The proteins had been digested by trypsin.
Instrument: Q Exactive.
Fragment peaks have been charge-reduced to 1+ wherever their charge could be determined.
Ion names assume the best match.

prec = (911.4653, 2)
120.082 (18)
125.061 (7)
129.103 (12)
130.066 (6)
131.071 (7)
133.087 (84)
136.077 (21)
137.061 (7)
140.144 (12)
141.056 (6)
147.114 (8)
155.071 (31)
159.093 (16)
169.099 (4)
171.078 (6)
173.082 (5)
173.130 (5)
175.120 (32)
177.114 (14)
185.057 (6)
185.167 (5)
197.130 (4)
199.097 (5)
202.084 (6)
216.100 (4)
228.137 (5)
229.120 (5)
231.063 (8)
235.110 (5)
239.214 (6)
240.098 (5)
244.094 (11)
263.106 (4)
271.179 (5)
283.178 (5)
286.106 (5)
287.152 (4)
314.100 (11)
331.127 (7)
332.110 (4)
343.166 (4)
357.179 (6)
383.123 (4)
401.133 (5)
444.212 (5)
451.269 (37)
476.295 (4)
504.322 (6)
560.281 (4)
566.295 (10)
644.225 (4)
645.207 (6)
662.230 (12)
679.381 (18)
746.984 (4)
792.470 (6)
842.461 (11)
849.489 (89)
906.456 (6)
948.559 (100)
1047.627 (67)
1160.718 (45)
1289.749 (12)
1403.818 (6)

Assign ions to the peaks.
  175.12 y1+ +R
  451.27 y3+ +YI
  566.30 y4+ +D
  679.38 y5+ +I
  792.47 y6+ +I
  849.49 y7+ +G
  948.56 y8+ +V
  1047.63 y9+ +V
  1160.72 y10+ +L
  1289.75 y11+ +E
  231.06 b2+ +DD
  332.11 b3+ +T
  662.23 b6+ +SNE
  271.18 y2-NH3+
  314.10 b3-H2O+
  401.13 b4-H2O+
  644.23 b6-H2O+
  645.21 b6-NH3+
  202.08 int. SN
  216.10 int. NE-CO
  229.12 int. ID
  244.09 int. NE
  331.13 int. SNE
  357.18 int. NEL
  444.21 int. SNEL
  136.08 imm(Y)

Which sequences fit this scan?
DDTSNELVVGIIDYIR - 99%